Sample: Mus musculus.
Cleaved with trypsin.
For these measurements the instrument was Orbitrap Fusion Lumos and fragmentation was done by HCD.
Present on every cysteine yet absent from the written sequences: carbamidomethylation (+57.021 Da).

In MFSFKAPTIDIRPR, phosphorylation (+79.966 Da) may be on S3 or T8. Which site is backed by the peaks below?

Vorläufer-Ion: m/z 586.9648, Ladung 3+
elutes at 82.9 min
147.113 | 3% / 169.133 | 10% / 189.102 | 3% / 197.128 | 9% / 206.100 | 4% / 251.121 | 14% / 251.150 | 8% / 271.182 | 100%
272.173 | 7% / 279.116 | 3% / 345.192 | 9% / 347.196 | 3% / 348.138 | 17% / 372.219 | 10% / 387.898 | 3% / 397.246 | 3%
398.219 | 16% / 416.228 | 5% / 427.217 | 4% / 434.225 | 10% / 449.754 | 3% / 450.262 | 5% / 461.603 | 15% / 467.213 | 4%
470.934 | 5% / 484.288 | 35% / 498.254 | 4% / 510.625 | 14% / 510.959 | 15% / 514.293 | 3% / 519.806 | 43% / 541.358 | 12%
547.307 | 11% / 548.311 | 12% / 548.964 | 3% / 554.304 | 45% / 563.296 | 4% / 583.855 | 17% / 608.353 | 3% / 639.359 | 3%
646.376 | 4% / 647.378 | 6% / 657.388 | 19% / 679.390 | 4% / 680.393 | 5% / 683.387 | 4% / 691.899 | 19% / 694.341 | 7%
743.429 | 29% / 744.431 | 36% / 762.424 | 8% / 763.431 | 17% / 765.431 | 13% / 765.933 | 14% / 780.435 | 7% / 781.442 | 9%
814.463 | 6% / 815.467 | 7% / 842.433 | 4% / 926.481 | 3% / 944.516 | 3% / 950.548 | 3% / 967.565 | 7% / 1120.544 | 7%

ion(s): y8++ at 484.288, y9++ at 519.806 and y11++ at 657.388 | fits: S3 | does not fit: T8. MFS[Phospho]FKAPTIDIRPR, with S3 as the site.

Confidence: near certain
Identified fragments: 251.121 = a2; 271.182 = y4++; 272.173 = y2; 279.116 = b2; 348.138 = b3-H3PO4; 427.217 = PTID internal; 484.288 = y8++; 519.806 = y9++; 541.358 = y4; 554.304 = precursor-H3PO4+++; 583.855 = y10++; 639.359 = y5-NH3; 657.388 = y11++; 691.899 = y12-H3PO4++; 694.341 = b6-H3PO4; 765.431 = y13-H3PO4++; 765.933 = y13-H3PO4++ 13C; 950.548 = y8-NH3; 967.565 = y8; 1120.544 = b10-H3PO4
Probable co-eluting peptide: IHFPLATYAPVISAEK (3+), giving 147.113 = y1; 251.150 = b2; 398.219 = b3; 434.225 = y4; 547.307 = y5; 608.353 = b5; 646.376 = y6; 679.390 = b6; 743.429 = y7; 780.435 = b7; 814.463 = y8